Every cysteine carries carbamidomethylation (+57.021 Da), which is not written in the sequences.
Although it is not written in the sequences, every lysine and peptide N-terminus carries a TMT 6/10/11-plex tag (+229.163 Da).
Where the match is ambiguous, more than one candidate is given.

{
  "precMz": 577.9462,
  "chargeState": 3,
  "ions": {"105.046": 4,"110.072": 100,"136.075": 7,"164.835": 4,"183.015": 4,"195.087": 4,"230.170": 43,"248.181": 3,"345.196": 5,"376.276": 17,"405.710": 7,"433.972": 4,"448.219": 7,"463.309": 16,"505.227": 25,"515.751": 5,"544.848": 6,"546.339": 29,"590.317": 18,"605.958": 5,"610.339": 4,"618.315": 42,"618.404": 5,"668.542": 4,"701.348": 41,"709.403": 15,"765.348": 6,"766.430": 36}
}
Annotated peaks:
110.072  imm H
230.170  whole tag
618.315  b3
701.348  b4-CH4SO
766.430  y5-CH4SO
505.227  b2
590.317  a3
376.276  y1
463.309  y2
136.075  imm Y
765.348  b4
345.196  b1
195.087  internal-HG
610.339  y3
Candidate sequences:
1. DCIM(+15.99)HGYM(+15.99)SK (99%)
Chemical formula: C67[13C]8H120N16[15N]2O22S3 | Error: -1.6 ppm | Bond coverage: 7 of 9 | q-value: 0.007 | Source protein: Beta-adrenergic receptor kinase 1 (GRK2, P25098) | Precursor neutral mass: 1730.817 Da | Order not fixed by the main ion series: H5-Y7

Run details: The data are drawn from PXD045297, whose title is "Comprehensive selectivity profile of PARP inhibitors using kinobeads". The specimen is from Homo sapiens. Sample details: material: lysate mix of HEK293, K-562, HepG2 cells and placenta; method: kinobeads pull-down, TMT labelled. Proteins were subjected to digestion with trypsin.